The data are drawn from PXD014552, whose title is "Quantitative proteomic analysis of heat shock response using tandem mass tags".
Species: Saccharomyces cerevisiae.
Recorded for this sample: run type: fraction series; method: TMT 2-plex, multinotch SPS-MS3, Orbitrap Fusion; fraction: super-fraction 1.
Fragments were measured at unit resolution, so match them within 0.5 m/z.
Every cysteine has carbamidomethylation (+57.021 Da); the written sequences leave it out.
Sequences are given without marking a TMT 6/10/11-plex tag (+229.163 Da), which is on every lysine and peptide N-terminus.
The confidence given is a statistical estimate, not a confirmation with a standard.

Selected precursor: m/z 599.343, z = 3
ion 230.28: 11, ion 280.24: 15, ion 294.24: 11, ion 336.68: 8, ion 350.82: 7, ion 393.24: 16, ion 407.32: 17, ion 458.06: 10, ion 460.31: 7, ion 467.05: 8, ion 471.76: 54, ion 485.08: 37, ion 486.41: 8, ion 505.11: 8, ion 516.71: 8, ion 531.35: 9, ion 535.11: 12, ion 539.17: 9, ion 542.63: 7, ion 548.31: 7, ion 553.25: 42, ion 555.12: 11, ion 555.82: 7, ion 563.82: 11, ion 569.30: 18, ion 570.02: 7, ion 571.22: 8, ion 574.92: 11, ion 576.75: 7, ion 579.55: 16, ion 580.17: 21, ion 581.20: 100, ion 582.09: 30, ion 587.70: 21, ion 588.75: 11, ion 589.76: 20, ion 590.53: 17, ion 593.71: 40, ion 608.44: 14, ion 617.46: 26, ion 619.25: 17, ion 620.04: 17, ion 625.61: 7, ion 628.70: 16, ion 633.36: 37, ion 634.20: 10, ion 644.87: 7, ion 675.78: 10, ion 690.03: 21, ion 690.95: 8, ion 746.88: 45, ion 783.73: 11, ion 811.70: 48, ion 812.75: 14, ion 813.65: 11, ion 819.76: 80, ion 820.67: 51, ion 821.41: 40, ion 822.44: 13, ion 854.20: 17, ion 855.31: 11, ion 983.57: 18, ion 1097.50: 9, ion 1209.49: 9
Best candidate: KLLEYCINER
Match confidence: firm
Alternatives: none
Calculated monoisotopic mass: 1795.0068 Da | Protein match: Bud site selection protein 7 (BUD7, Q08754) | Position in protein: 634-643 | Measured neutral mass: 1795.007 Da
Identified fragments:
* 294.24 = b1++
* 350.82 = b2++
* 407.32 = b3++
* 471.76 = b4++
* 531.35 = y4
* 553.25 = b5++
* 587.70 = b1
* 593.71 = precursor-H2O+++
* 633.36 = b6++
* 690.03 = b7++
* 746.88 = b8++
* 811.70 = b9++
* 983.57 = y7